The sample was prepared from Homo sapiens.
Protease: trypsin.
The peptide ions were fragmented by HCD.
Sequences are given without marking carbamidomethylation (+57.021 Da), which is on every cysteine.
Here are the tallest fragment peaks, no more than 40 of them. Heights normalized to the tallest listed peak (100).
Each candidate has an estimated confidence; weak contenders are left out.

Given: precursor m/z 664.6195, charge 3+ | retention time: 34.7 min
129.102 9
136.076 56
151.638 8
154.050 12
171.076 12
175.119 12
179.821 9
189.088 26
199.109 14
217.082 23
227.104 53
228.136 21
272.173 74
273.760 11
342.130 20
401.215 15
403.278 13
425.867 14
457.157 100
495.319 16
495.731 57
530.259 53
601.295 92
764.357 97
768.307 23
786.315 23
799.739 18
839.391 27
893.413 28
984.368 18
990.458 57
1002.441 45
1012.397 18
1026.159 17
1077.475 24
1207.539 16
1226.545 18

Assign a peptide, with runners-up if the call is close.
SEPEDDIESPEYAEEPR (99%)

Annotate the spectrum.
136.076 is Y immonium, 175.119 is y1, 189.088 is a2, 199.109 is internal EP-CO, 217.082 is b2, 227.104 is internal EP, 272.173 is y2, 342.130 is internal PED, 401.215 is y3, 457.157 is internal PEDD, 495.731 is y8++, 530.259 is y4, 601.295 is y5, 764.357 is y6, 768.307 is b7-H2O, 786.315 is b7, 893.413 is y7, 984.368 is b9-H2O, 990.458 is y8, 1077.475 is y9

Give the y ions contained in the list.
y1, y2, y3, y4, y5, y6, y7, y8 and y9.

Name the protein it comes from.
NHS-like protein 2 (NHSL2, Q5HYW2), residues 839 to 855.